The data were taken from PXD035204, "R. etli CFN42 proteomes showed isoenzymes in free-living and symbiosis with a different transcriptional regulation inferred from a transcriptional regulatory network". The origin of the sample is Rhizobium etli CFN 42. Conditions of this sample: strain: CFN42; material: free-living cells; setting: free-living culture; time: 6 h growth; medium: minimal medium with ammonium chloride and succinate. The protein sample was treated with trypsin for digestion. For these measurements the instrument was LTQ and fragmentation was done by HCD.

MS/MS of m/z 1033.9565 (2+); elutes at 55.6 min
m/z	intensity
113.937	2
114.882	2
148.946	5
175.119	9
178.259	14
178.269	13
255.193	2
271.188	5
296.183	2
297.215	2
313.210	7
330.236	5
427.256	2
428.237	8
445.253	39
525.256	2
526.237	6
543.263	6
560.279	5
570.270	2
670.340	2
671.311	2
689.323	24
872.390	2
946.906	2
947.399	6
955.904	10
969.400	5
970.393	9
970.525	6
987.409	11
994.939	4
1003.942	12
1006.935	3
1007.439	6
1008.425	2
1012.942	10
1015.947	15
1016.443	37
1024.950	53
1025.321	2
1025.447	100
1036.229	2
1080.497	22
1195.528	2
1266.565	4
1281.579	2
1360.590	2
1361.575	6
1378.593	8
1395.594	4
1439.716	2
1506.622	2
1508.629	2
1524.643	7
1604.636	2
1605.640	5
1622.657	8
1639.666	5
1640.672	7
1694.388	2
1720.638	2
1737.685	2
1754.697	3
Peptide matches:
- RRDDEEADIYDEDGNVR (0.99)
Modifications: none
Chemical formula: C82H127N27O36
Mass error: +2.3 ppm
Bond coverage: 12 of 16
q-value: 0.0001
Source protein: Magnesium transporter MgtE (RHE_CH02218, Q2K837)
Order taken from the database: I9-D11, G14-V16
Annotation:
175.119 → y1
296.183 → b2-NH3
313.210 → b2
428.237 → b3
445.253 → y4
525.256 → b4-H2O
526.237 → b4-NH3
543.263 → b4
560.279 → y5
671.311 → y6-H2O
689.323 → y6
872.390 → b7
946.906 → b16++
947.399 → y16-NH3++
955.904 → y16++
969.400 → b8-H2O
970.393 → b8-NH3
987.409 → b8
1024.950 → p-H2O++
1025.447 → p-NH3++
1080.497 → y9
1195.528 → y10
1266.565 → y11
1360.590 → b11-H2O
1361.575 → b11-NH3
1378.593 → b11
1395.594 → y12
1506.622 → y13-H2O
1524.643 → y13
1604.636 → b13-H2O
1605.640 → b13-NH3
1622.657 → b13
1639.666 → y14
1640.672 → y14 iso1
1737.685 → y15-NH3
1754.697 → y15